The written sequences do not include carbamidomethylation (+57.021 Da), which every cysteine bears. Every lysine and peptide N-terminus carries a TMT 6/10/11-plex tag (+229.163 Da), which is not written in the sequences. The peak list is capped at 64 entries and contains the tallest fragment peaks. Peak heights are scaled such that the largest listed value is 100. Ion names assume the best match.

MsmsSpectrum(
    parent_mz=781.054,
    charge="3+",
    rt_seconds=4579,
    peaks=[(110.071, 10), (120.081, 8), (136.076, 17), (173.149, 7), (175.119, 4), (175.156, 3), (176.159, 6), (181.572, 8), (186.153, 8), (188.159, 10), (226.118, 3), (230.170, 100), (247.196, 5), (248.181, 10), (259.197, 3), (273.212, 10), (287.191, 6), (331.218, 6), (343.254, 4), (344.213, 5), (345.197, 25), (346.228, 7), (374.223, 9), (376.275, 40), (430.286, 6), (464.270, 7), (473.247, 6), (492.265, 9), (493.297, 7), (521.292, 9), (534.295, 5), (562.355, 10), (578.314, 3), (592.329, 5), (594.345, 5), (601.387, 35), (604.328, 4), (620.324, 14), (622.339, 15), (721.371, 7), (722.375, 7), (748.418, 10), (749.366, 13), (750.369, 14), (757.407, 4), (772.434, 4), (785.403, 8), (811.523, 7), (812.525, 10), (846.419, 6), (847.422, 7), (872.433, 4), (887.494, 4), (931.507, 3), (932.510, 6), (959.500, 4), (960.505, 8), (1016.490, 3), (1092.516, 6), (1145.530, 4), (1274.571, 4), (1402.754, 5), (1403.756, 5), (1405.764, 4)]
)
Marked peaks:
376.275,y1
562.355,y2
748.418,y4
534.295,y6++
287.191,b1
374.223,b2
521.292,b3
622.339,b4
785.403,b5
872.433,b6
1016.490,b8
1145.530,b9
1274.571,b10
887.494,y5-NH3
604.328,b4-H2O
259.197,a1
346.228,a2
493.297,a3
594.345,a4
757.407,a5
120.081,immonium F
136.076,immonium Y
230.170,cleaved tag
Interpretation: GSFTYSSGEEYRGEWK, almost certain
Modifications: only the fixed ones; Chemical formula: C100[13C]8H155N23[15N]2O33; Monoisotopic mass: 2340.1428 Da; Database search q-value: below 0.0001; Protein's organism: Mus musculus; Order not shown by the fragments: S7-G8, Y11-R12, G13-E14
Another precursor seems to contribute: DFQEPLPQK (2+), giving b2 492.265, y3 601.387, b3 620.324, b4 749.366, y5 811.523, b5 846.419, b6 959.500

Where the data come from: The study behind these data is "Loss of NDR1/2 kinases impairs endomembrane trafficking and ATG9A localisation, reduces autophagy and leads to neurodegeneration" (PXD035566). Derived from Mus musculus. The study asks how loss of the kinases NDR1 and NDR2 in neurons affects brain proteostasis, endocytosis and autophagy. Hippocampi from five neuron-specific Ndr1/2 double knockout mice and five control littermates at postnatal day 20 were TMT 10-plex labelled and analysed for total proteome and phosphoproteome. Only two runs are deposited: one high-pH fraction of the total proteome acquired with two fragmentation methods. Sample details: strain: C57BL/6J background; material: hippocampus; time: postnatal day 20; extract: total proteome (phospho-enrichment flow-through), high-pH reversed-phase fraction; tmt mix: 5 control and 5 Ndr1/2 double knockout hippocampi; fraction: high-pH fraction 4. The protease here was trypsin. MS/MS on Orbitrap Eclipse, fragmentation by HCD.